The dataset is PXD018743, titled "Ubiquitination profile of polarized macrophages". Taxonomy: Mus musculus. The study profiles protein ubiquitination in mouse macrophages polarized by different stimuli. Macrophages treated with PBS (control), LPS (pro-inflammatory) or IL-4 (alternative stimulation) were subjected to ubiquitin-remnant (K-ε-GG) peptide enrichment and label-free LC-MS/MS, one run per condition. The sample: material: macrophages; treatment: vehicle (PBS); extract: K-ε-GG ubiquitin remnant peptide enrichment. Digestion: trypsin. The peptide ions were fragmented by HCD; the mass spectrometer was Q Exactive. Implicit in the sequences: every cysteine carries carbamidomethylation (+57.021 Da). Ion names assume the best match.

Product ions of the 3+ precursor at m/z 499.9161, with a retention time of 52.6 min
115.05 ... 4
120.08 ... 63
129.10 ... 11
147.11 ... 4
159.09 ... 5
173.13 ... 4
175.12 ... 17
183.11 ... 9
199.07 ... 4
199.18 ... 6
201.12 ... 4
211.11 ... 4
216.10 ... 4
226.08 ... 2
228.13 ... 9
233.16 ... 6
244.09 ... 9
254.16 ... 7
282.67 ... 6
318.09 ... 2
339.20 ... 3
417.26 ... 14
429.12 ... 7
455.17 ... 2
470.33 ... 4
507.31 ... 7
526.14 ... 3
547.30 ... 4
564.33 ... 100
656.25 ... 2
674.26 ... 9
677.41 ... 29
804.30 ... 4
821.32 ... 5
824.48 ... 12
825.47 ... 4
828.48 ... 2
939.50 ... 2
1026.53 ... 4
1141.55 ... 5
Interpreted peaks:
- 120.08: imm(F)
- 175.12: y1
- 211.11: b2-NH3
- 216.10: int. NE-CO
- 226.08: int. NE-H2O
- 228.13: b2
- 244.09: int. NE
- 282.67: y3++
- 318.09: int. DSD
- 339.20: y4++
- 417.26: y2
- 455.17: b4-NH3
- 547.30: y3-NH3
- 564.33: y3
- 656.25: b6-H2O
- 674.26: b6
- 677.41: y4
- 804.30: b7-NH3
- 821.32: b7
- 824.48: y5
- 939.50: y6
- 1026.53: y7
- 1141.55: y8
Likeliest peptide: LNEDSDFIFK(gg)R 99%
PTMs: a diglycine remnant of ubiquitin on K10 | Calculated mass: 1496.7260 Da | Share of listed intensity explained: 77% | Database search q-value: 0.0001 | Source protein: Myocyte-specific enhancer factor 2A (Mef2a, Q60929) | Taxon: Mus musculus